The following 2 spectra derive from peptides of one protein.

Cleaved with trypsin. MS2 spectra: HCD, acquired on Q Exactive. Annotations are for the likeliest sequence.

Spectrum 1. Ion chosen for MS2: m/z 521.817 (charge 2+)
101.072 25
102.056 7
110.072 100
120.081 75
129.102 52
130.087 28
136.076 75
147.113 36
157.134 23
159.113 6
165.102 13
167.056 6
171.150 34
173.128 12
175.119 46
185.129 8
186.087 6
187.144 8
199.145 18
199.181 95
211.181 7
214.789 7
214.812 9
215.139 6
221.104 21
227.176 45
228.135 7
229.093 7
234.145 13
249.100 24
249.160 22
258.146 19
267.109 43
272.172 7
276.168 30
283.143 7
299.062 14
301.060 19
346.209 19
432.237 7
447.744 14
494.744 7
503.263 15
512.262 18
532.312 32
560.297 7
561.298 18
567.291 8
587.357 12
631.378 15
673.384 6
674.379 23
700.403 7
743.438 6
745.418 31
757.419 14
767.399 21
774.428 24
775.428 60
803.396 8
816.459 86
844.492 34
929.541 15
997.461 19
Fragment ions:
147.113	y1
346.209	y3
532.312	y5
631.378	y6
745.418	y7
816.459	y8
929.541	y9
227.176	b2
129.102	y1-H2O
130.087	y1-NH3
258.146	y2-NH3
199.181	a2
101.072	imm Q
ID: LLANVSVAQK
Reliability: very high

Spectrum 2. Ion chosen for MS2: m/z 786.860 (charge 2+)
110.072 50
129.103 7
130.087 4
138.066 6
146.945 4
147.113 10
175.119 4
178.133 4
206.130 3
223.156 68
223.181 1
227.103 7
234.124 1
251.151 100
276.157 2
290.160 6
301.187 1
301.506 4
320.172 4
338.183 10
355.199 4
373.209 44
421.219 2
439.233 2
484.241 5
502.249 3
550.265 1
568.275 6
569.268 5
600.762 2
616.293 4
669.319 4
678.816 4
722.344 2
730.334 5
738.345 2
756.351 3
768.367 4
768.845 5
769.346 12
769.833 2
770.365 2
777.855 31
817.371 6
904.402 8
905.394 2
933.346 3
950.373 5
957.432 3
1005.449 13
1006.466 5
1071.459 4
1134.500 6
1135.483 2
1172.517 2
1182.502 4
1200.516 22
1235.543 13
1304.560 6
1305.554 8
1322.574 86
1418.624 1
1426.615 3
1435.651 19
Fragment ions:
147.113	y1
276.157	y2
373.209	y3
502.249	y4
616.293	y5
730.334	y6
817.371	y7
904.402	y8
1005.449	y9
1134.500	y10
1235.543	y11
1322.574	y12
1435.651	y13
251.151	b2
338.183	b3
439.233	b4
568.275	b5
669.319	b6
756.351	b7
957.432	b9
1071.459	b10
1200.516	b11
600.762	b11²⁺
1426.615	b13
129.103	y1-H2O
130.087	y1-NH3
355.199	y3-H2O
484.241	y4-H2O
1304.560	y12-H2O
1305.554	y12-NH3
1418.624	y13-NH3
320.172	b3-H2O
421.219	b4-H2O
550.265	b5-H2O
738.345	b7-H2O
1182.502	b11-H2O
223.156	a2
1172.517	a11
777.855	parent-H2O²⁺
227.103	internal EP
110.072	imm H
ID: HLSTETSSNNEPEK
Reliability: very high

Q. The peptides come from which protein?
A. DIS3 homolog, exosome endoribonuclease and 3'-5' exoribonuclease (DIS3, A0A8V0X405, Gallus gallus).

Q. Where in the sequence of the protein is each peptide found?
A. LLANVSVAQK (633-642), HLSTETSSNNEPEK (905-918).

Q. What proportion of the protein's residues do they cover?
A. 24 of 925 amino acid residues (3%).